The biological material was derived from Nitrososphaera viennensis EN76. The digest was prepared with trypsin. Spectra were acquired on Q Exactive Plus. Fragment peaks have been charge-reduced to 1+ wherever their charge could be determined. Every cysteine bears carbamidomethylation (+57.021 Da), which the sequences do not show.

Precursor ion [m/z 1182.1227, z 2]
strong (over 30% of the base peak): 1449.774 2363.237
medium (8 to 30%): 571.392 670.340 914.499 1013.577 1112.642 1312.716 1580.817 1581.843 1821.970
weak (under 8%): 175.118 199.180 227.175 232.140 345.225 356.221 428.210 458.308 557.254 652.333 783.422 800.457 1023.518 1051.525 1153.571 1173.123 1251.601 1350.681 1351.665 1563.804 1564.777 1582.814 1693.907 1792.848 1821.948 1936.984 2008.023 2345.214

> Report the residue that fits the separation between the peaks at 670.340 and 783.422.
The separation is 113.082, consistent with leucine or isoleucine (L/I) at residue mass 113.084.

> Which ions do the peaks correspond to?
y1 +R 175.118
y2 +G 232.140
y3 +I 345.225
y4 +L 458.308
y5 +I 571.392
y8 +GGD 800.457
y9 +N 914.499
y10 +V 1013.577
y11 +V 1112.642
y13 +EA 1312.716
y14 +H 1449.774
y15 +M 1580.817
y16 +I 1693.907
y18 +GA 1821.970
y19 +D 1936.984
y20 +A 2008.023
b2 +LL 227.175
b3 +E 356.221
b7 670.340
b8 +I 783.422
b10 +MH 1051.525
b12 +EA 1251.601
b13 +V 1350.681
b18 1792.848
b7-H2O 652.333
a2 199.180
p-H2O²⁺ 1173.123
p 2363.237

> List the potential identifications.
LLEADGAIMHEAVVNGGDILIGR, probability 99%

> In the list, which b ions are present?
b2, b3, b7, b8, b10, b12, b13 and b18.

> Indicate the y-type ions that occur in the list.
y1, y2, y3, y4, y5, y8, y9, y10, y11, y13, y14, y15, y16, y18, y19 and y20.

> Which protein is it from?
DNA-directed RNA polymerase subunit beta (rpoB, A0A060HG39), residues 756 to 778.

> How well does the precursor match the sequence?
Theoretical m/z 1182.1230; mass error -0.3 ppm.